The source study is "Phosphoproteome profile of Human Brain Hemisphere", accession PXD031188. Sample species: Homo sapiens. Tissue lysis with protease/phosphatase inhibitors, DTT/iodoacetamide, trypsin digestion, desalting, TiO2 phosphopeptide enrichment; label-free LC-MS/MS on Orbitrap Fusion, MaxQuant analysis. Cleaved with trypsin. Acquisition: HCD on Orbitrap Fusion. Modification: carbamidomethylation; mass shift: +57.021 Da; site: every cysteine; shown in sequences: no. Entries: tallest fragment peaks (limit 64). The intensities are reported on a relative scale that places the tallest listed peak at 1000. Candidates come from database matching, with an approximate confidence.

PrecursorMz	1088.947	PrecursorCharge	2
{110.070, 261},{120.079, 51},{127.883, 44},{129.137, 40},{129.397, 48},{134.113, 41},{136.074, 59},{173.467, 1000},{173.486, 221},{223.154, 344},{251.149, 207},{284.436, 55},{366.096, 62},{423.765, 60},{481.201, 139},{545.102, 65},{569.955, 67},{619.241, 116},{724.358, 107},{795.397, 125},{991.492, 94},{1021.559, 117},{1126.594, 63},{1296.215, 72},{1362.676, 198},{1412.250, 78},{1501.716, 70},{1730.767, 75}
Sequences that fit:
#1 HIDDS(+79.97)S(+79.97)PEDLIAAFTETR	90%
Modified residues: phosphorylation on S5 and phosphorylation on S6 | Explained intensity: 40% | Measured neutral mass: 2175.879 Da | Order not fixed by the main ion series: H1-I2, P7-D9, A13-R18
Assigned peaks:
110.070: imm(H)
120.079: imm(F)
223.154: a2+
251.149: b2+
481.201: b4+
724.358: y6+
795.397: y7+
1021.559: y9+
1362.676: y12+